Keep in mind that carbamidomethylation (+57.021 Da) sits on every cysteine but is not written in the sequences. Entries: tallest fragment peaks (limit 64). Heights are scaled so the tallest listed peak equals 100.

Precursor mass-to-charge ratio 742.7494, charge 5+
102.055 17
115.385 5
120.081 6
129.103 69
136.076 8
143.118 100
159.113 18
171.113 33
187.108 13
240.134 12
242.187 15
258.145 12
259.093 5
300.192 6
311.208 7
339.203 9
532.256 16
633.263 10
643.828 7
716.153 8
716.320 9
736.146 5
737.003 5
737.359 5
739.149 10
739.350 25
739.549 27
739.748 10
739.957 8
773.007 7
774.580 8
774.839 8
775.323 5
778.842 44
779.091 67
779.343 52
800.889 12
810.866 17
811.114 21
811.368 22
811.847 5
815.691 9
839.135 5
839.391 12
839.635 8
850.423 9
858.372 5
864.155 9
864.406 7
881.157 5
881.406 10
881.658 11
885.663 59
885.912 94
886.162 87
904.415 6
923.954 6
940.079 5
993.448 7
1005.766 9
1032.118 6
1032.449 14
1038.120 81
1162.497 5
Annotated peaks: 532.26 y4 | 904.42 y7 | 1162.50 y9 | 775.32 y12 2+ | 773.01 y18 3+ | 815.69 y19 3+ | 858.37 y20 3+ | 1005.77 y24 3+ | 1038.12 y25 3+ | 171.11 b2 | 258.15 b3 | 129.10 y1-H2O | 240.13 b3-H2O | 339.20 b4-H2O | 143.12 a2 | 739.15 p-H2O 5+ | 739.35 p-NH3 5+ | 300.19 int(LSV) | 102.06 immonium E | 739.55 p-NH3 5+ isotope | 739.75 p-NH3 5+ 2nd isotope
Proposed sequence: GLSVIKPPTDEQQQRPQEEEEEEEDEKPQCK
Match confidence: 90%
Molecular formula: C153H245N43O62S
Monoisotopic mass: 3708.7061 Da
Precursor mass error: +1.2 ppm
Share of listed intensity explained: 39%
Bond coverage: 11 of 30
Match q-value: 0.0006
Specificity: one end was not made by the enzyme

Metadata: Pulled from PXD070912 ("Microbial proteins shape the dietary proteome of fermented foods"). Sample conditions: material: tempeh; extract: SDS lysate, S-Trap tryptic peptides. The proteins underwent trypsin digestion. Acquired on Orbitrap Exploris 480 with HCD.